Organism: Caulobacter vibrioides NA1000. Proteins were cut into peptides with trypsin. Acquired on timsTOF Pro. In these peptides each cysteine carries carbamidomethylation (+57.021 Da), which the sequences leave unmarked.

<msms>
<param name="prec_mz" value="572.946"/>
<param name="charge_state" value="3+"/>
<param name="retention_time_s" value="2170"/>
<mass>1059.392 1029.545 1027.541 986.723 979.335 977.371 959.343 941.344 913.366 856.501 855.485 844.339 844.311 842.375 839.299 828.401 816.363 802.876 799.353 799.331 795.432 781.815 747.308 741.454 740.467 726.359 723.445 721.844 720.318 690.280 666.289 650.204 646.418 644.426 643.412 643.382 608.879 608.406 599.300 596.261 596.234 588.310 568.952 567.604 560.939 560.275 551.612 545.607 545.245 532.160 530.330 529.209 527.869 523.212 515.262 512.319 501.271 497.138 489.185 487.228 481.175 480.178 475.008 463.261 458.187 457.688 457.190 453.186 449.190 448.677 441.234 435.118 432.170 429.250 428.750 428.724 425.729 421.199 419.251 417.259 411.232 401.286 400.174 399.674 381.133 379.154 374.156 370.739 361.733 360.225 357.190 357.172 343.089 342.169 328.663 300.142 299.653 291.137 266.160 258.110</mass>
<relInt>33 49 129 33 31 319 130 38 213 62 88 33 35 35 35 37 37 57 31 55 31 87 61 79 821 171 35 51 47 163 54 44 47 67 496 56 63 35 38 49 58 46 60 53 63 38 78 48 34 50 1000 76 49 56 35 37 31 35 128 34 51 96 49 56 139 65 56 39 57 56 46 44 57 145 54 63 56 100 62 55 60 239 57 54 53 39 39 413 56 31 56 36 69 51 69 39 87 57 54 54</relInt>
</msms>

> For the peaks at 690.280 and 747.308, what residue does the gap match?
Taking the difference yields 57.028, in agreement with glycine (G), residue mass 57.021.

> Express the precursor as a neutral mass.
1715.816 Da, found by subtracting 1.00728 from the m/z and multiplying the difference by 3.

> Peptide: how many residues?
Residues: 15.

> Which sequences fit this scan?
AREEGM[Oxidation]GDDPLEILR
ID confidence: 99%

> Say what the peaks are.
y(3) = 401.286, y(4) = 530.330, y(5) = 643.412, y(6) = 740.467, y(6)^2+ = 370.739, y(7) = 855.485, y(9) = 1027.541, b(3) = 357.190, b(6) = 690.280, b(7) = 747.308, b(7)^2+ = 374.156, b(9) = 977.371, b(9)^2+ = 489.185, y(4)-H2O = 512.319, y(6)-NH3 = 723.445, y(6)-H2O^2+ = 361.733, b(9)-CH4SO = 913.366, b(9)-H2O = 959.343, b(9)-H2O^2+ = 480.178, parent-CH4SO^3+ = 551.612, int(M[Oxidation]GDD) = 435.118

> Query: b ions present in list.
b3, b6, b7 and b9.

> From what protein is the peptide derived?
Nicotinate-nucleotide--dimethylbenzimidazole phosphoribosyltransferase (CCNA_01367, A0A0H3C745), residues 183 to 197.

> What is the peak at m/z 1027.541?
m/z 1027.541 is labelled y(9), which refers to the last 9 residues (GDDPLEILR), charge 1+.